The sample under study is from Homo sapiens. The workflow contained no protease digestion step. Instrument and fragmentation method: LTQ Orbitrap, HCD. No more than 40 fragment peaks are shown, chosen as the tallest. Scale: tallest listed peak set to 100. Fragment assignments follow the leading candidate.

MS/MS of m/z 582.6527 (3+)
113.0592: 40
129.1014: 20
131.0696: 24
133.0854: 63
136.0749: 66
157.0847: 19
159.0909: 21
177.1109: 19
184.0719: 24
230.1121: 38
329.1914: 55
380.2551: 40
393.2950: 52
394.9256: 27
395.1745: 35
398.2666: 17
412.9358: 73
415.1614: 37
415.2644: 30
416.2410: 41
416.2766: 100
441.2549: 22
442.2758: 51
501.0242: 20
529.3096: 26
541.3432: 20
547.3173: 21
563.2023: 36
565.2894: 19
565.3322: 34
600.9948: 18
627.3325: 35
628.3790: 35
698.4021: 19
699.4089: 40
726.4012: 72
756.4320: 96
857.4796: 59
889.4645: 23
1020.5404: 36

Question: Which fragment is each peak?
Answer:
ion	m/z
y3 +GPR	329.1914
y4 +L	442.2758
y5 +V	541.3432
y6 +S	628.3790
y7 +A	699.4089
y8 +G	756.4320
y9 +T	857.4796
y10 +Y	1020.5404
b4	441.2549
b5 +W	627.3325
b6 +V	726.4012
b7 +Y	889.4645
a6	698.4021
int. TGA	230.1121
imm. Y	136.0749
imm. W	159.0909

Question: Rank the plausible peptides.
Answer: GRQVWVYTGASVLGPR [firm]

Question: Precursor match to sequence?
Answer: Theoretical m/z = 582.6530, thus error = -0.6 ppm.